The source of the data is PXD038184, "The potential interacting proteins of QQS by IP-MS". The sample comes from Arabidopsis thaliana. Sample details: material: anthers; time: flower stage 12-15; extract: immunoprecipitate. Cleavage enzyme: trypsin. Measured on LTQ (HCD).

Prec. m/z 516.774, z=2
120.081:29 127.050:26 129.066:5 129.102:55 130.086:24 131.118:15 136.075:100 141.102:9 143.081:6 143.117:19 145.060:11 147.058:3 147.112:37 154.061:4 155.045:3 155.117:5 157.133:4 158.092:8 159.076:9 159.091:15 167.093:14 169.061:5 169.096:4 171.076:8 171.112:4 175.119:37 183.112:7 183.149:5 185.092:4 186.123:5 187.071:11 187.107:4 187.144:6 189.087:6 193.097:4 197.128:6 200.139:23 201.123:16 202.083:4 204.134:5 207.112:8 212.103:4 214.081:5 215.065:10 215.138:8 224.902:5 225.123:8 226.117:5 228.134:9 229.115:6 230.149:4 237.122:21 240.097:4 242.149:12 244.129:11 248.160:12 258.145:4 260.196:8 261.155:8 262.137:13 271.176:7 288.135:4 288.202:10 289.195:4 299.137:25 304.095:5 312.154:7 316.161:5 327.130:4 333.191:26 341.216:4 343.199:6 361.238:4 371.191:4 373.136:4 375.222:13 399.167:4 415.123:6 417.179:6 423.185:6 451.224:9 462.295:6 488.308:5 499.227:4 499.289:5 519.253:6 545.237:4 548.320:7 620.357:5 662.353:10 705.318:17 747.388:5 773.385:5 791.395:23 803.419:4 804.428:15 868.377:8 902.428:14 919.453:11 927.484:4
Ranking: {"IQEC(pam)IIDK": "90%"}
Elemental formula: C44H77N11O15S
Monoisotopic mass: 1031.5321 Da
Matched intensity: 25%
Cleavages seen: 7 of 7
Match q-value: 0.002
Neutral mass: 1031.533 Da
Order not shown by the fragments: none
Identified fragments: 129.102 y1-H2O; 130.086 y1-NH3; 147.112 y1; 225.123 b2-NH3; 242.149 b2; 244.129 y2-H2O; 262.137 y2; 343.199 a3; 371.191 b3; 375.222 y3; 451.224 y7-H2O²⁺; 488.308 y4; 545.237 b4; 662.353 y5; 773.385 y6-H2O; 791.395 y6; 902.428 y7-NH3; 919.453 y7